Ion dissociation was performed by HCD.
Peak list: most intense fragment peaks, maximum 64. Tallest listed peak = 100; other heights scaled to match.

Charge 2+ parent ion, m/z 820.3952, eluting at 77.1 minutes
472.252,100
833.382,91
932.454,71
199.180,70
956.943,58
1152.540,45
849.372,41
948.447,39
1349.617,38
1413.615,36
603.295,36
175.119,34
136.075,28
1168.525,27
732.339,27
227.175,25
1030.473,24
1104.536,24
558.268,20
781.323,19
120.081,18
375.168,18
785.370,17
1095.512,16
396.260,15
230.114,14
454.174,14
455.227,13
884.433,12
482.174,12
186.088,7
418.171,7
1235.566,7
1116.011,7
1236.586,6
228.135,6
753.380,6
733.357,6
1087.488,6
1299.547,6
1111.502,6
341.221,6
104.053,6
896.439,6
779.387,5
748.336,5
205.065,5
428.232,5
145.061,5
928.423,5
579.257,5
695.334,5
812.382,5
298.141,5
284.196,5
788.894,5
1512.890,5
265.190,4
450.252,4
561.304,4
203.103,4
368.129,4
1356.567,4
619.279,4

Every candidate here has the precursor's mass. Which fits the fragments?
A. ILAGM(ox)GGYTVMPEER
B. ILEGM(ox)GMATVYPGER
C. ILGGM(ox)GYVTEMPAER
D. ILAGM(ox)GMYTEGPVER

Choice C, ILGGM(ox)GYVTEMPAER. Matched b and y ions: 4 for A, 4 for B, 15 for C and 3 for D.

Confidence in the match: confident
Peak assignments: imm M (104.053) | imm Y (136.075) | y1 (175.119) | a2 (199.180) | int. GM(ox) (205.065) | b2 (227.175) | int. LGG (228.135) | b3 (284.196) | int. PAE (298.141) | b4 (341.221) | int. M(ox)GY (368.129) | int. LGGM(ox) (375.168) | y4-NH3 (455.227) | y4 (472.252) | y5 (603.295) | y6 (732.339) | y7 (833.382) | y8 (932.454) | y9 (1095.512) | b11-CH4SO (1104.536) | y10 (1152.540) | b11 (1168.525) | y11-CH4SO (1235.566) | y11 (1299.547) | y13-CH4SO (1349.617) | y12 (1356.567) | y13 (1413.615)